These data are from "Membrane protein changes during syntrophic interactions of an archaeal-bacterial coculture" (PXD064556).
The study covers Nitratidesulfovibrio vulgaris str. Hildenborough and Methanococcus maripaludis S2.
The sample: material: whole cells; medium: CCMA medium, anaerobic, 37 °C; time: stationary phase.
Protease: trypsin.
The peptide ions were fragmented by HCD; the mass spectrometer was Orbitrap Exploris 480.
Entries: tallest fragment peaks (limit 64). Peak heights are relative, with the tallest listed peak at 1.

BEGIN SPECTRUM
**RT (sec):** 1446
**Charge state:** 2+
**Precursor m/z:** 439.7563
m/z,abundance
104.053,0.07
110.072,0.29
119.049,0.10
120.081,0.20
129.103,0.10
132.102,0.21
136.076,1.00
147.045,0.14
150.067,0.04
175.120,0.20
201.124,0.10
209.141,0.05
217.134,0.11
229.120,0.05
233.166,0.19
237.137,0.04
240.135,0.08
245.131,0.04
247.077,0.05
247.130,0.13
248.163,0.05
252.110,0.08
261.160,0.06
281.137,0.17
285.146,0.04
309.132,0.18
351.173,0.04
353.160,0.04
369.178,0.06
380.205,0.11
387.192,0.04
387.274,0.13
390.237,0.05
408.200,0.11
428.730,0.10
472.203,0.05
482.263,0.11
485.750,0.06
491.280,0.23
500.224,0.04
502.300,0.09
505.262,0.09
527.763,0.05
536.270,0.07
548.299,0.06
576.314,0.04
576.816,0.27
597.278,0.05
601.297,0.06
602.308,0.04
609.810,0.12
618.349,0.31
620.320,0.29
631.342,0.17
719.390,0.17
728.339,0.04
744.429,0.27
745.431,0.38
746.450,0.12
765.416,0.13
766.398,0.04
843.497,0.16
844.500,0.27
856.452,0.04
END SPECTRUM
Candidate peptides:
1. LFLDAATK (0.99)
Calculated mass: 877.4909 Da
Bonds covered: 5 of 7
Order taken from the database: T7-K8
Fragment annotation: 120.081 imm(F) | 129.103 y1-H2O | 233.166 a2 | 248.163 y2 | 261.160 b2 | 390.237 y4 | 505.262 y5 | 618.349 y6 | 631.342 b6 | 765.416 y7
Probable co-eluting peptide: YGGGHVIEDLVR (3+), giving 175.120 y1 | 387.274 y3 | 502.300 y4 | 744.429 y6 | 843.497 y7